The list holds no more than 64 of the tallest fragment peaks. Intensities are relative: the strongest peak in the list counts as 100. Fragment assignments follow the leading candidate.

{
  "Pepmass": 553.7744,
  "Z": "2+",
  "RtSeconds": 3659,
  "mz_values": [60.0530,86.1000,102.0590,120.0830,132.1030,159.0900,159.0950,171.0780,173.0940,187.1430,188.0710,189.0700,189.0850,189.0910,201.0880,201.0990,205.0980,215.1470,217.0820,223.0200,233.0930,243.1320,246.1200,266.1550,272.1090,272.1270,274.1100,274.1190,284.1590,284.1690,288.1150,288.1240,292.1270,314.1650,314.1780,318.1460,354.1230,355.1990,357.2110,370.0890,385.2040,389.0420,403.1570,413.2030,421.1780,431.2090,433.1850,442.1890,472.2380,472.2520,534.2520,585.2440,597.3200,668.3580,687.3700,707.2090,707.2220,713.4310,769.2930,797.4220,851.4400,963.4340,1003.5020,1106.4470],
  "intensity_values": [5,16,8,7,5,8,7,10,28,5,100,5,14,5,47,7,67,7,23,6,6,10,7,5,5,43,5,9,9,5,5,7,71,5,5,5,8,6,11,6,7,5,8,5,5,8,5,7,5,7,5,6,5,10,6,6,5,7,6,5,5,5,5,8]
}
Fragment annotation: y1 +W at 205.10, y2 +S at 292.13, y3 +E at 421.18, y4 +L at 534.25, b2 +AE at 201.09, b3 +A at 272.13, b4 +L at 385.20, b5 +S at 472.24, y2-H2O at 274.12, y3-H2O at 403.16, b7-H2O at 668.36, b8-H2O at 797.42, a2 at 173.09, a4 at 357.21, internal ST-H2O at 171.08, internal ST at 189.09, internal ES at 217.08, internal LE at 243.13, internal STLE at 431.21, Imm-W at 159.09
Potential peptides: {"AEALSTLESW": "99%"}
PTMs: none
Formula: C49H75N11O18
Calculated monoisotopic mass: 1105.5292 Da
Mass error: +4.6 ppm
Bonds covered: 8 of 9
From protein: Outer dense fiber protein 2 (ODF2, Q5BJF6)
Protein positions: 435-444
Organism: Homo sapiens

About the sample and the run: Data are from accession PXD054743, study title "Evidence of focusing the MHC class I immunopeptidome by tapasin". Sample origin: Homo sapiens. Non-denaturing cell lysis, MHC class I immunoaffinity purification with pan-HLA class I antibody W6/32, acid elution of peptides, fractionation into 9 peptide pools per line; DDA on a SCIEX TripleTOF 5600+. Conditions of this sample: strain: LCL 721.220; material: B-lymphoblast cell line; genotype: HLA-B*44:05 W147A mutant with tapasin; extract: MHC class I immunoaffinity purified peptides, acid eluted; fraction: 4. Proteolytic digestion was not part of the sample preparation. The experiment used TripleTOF 5600 as its mass spectrometer.